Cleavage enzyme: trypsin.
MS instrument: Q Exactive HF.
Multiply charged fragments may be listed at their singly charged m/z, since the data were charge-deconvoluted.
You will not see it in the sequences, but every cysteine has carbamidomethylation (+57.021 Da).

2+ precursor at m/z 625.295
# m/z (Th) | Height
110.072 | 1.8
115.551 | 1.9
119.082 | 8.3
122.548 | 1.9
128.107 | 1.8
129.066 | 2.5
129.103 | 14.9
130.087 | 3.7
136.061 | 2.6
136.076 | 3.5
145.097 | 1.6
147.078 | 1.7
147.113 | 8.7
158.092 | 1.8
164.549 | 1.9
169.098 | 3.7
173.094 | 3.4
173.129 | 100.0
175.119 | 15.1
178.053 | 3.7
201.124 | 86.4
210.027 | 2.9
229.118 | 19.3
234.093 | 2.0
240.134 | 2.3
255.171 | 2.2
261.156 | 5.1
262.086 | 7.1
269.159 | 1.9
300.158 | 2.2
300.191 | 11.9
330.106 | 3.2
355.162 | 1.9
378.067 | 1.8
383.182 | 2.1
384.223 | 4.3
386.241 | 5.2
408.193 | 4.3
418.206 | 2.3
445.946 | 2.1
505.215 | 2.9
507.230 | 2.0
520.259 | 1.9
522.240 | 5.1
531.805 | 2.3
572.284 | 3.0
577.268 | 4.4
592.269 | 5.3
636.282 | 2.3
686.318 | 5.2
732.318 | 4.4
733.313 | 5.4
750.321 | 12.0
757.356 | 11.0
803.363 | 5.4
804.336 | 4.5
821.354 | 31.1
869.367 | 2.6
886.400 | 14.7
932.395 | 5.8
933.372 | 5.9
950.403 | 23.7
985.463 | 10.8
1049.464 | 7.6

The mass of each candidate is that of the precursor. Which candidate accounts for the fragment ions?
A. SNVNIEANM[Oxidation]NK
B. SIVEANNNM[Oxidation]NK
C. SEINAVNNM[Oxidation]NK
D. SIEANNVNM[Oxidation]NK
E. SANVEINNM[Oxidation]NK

It is B, SIVEANNNM[Oxidation]NK. Match counts for b and y ions: 5 for A, 11 for B, 5 for C, 6 for D and 5 for E.

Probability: 0.99
Assigned peaks: y1-18 129.103, y1-17 130.087, y1 147.113, a2 173.129, b2 201.124, internal-VE 229.118, internal-NM[Oxidation]-28 234.093, y2 261.156, internal-NM[Oxidation] 262.086, internal-VEA 300.158, b3 300.191, y3 408.193, y4 522.240, y5-64 572.284, y5 636.282, y6-64 686.318, y6 750.321, y7-64 757.356, y7-17 804.336, y7 821.354, y8-64 886.400, y8-18 932.395, y8-17 933.372, y8 950.403, y9 1049.464